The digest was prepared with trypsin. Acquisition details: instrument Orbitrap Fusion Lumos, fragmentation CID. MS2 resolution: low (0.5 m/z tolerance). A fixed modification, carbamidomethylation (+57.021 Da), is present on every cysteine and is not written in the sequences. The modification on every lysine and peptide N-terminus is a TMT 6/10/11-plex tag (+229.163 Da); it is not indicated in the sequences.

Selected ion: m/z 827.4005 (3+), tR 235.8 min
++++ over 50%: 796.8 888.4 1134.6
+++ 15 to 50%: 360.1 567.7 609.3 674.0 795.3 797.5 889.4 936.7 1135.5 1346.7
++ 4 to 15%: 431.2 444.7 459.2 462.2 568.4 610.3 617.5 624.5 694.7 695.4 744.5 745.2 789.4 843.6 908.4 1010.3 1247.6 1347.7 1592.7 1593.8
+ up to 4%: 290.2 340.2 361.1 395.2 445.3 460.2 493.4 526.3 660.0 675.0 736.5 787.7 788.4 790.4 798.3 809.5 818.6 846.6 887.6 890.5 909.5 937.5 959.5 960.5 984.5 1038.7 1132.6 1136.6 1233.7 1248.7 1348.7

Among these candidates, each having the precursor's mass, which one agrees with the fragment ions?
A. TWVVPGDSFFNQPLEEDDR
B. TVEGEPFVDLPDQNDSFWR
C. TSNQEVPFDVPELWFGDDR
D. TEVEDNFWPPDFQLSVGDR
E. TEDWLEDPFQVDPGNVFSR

The answer is C. Matches among the b and y ions: 2 for A, 2 for B, 20 for C, 4 for D and 2 for E.

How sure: 99%
Marked peaks: 290.2 is y2; 462.2 is y4; 567.7 is y9^2; 609.3 is y5; 610.3 is y5+i; 617.5 is y10^2; 624.5 is b9^2; 674.0 is b10^2; 789.4 is b5; 790.4 is b5+i; 795.3 is y6; 796.8 is y13^2; 843.6 is b13^2; 846.6 is y14^2; 888.4 is b6; 889.4 is b6+i; 908.4 is y7; 909.5 is y7+i; 936.7 is b14^2; 1010.3 is b15^2; 1038.7 is b16^2; 1132.6 is b8; 1134.6 is y9; 1135.5 is y9+i; 1233.7 is y10; 1247.6 is b9; 1248.7 is b9+i; 1346.7 is b10; 1347.7 is b10+i; 1592.7 is y13; 1593.8 is y13+i